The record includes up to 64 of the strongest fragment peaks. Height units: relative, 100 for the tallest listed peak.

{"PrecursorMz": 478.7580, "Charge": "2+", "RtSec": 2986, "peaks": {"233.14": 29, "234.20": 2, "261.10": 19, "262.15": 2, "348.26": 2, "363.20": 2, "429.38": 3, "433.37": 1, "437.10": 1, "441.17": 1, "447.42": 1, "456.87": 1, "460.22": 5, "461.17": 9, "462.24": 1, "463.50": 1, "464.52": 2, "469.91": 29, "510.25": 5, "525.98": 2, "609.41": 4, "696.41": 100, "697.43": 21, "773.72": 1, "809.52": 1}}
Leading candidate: FISVFSEK, 99%
Elemental formula: C46H69N9O13
Calculated mass: 955.5015 Da
Cleavages seen: 4 of 7
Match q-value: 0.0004
Protein match: O-Antigen ligase (SAMN02745229_01343, A0A1M5XV14)
Organism: Butyrivibrio fibrisolvens
Fragment matches:
ion	m/z
y6	696.41
a2	233.14
prec-H2O 2+	469.91
y6 13C	697.43
b2	261.10
y4	510.25
y5	609.41
b4-H2O	429.38
b3	348.26
y3	363.20

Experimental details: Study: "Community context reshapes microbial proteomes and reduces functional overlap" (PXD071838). Digestion was done with trypsin. The fragmentation method was CID. Fragments were measured at unit resolution, so match them within 0.5 m/z.